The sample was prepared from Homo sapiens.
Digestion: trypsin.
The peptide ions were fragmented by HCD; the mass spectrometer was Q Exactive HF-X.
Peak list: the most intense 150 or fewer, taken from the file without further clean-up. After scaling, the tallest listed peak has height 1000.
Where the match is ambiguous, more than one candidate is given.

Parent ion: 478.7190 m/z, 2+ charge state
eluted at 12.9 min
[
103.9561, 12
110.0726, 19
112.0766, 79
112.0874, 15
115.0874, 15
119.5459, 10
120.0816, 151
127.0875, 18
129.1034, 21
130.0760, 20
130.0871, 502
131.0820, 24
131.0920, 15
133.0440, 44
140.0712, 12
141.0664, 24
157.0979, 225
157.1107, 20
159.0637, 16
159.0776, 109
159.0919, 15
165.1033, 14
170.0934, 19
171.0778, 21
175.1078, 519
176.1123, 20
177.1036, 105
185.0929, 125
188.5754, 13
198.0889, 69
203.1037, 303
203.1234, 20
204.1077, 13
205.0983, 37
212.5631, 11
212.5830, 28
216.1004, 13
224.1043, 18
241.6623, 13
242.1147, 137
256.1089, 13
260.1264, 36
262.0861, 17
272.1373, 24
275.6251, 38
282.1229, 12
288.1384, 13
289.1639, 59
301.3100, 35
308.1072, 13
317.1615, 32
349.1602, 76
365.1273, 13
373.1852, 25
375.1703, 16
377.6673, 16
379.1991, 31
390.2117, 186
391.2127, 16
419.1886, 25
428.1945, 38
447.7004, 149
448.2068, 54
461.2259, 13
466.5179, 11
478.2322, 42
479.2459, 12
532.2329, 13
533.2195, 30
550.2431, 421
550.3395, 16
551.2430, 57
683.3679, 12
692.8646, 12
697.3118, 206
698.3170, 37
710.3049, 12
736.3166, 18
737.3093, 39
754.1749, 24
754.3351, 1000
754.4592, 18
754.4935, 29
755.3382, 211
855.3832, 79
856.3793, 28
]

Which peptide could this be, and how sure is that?
TTGFC[Carbamidomethyl]TNR
Estimated confidence: 99%

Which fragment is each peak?
289.1639 [y2] | 390.2117 [y3] | 550.2431 [y4] | 275.6251 [y4^2+] | 697.3118 [y5] | 349.1602 [y5^2+] | 754.3351 [y6] | 377.6673 [y6^2+] | 855.3832 [y7] | 428.1945 [y7^2+] | 203.1037 [b2] | 260.1264 [b3] | 157.1107 [y1-H2O] | 272.1373 [y2-NH3] | 373.1852 [y3-NH3] | 532.2329 [y4-H2O] | 533.2195 [y4-NH3] | 736.3166 [y6-H2O] | 737.3093 [y6-NH3] | 419.1886 [y7-H2O^2+] | 185.0929 [b2-H2O] | 242.1147 [b3-H2O] | 175.1078 [a2] | 131.0820 [int. TG-CO] | 141.0664 [int. TG-H2O] | 159.0776 [int. TG] | 177.1036 [int. GF-CO] | 198.0889 [int. TN-H2O] | 205.0983 [int. GF] | 216.1004 [int. TN] | 262.0861 [int. C[Carbamidomethyl]T] | 308.1072 [int. FC[Carbamidomethyl]] | 365.1273 [int. GFC[Carbamidomethyl]] | 112.0874 [immonium R-NH3] | 120.0816 [immonium F] | 133.0440 [immonium C(cam)] | 176.1123 [a2 13C] | 204.1077 [b2 13C] | 391.2127 [y3 13C] | 551.2430 [y4 13C] | 698.3170 [y5 13C] | 755.3382 [y6 13C] | 856.3793 [y7 13C]

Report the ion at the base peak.
The ion at m/z 754.3351 is y6, corresponding to the last 6 residues (GFCTNR), charge 1+.